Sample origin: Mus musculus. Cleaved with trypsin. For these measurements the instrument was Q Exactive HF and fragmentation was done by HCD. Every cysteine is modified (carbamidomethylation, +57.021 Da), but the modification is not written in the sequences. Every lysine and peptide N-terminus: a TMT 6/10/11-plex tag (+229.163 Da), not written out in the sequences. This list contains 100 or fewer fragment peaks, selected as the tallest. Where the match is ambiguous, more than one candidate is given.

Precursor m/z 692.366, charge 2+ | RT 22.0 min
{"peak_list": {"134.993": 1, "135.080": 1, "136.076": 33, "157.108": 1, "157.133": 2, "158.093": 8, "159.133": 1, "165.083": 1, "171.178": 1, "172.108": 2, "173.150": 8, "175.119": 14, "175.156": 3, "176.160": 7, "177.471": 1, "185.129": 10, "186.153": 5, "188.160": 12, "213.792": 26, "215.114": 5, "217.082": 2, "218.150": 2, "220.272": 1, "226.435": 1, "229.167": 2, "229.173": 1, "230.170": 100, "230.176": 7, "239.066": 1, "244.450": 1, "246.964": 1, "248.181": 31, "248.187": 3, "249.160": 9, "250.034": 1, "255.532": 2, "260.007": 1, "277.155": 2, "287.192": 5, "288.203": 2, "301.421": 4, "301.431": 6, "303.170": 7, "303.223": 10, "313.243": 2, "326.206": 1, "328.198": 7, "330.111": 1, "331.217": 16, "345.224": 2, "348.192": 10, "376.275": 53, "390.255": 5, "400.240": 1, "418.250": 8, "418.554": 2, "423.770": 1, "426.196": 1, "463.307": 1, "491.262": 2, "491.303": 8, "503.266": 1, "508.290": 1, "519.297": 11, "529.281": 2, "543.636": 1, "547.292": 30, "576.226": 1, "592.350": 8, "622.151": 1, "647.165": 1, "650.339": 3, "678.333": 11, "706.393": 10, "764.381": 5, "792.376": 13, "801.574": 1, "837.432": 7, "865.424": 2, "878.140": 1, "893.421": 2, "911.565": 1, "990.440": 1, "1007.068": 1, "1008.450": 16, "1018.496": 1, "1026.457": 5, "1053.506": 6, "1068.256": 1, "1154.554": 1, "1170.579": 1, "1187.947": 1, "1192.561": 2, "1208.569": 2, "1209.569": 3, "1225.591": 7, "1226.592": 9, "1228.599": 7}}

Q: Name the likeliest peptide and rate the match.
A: TSEMNTDK, probability 0.99

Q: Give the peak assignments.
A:
mz,ion
230.170,whole tag
303.223,a1
331.217,b1
376.275,y1
390.255,a2
400.240,b2-18
418.250,b2
491.303,y2
519.297,a3
529.281,b3-18
547.292,b3
592.350,y3
650.339,a4
678.333,b4
706.393,y4
764.381,a5
792.376,b5
837.432,y5
865.424,a6
893.421,b6
990.440,b7-18
1008.450,b7
1053.506,y7

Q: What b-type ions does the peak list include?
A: b1, b2, b3, b4, b5, b6 and b7.

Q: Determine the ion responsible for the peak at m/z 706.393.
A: The ion observed at m/z 706.393 is y4. It represents the last 4 residues (NTDK), charge 1+.

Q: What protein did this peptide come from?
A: 60S ribosomal export protein NMD3 (Nmd3, Q99L48), residues 350 to 357.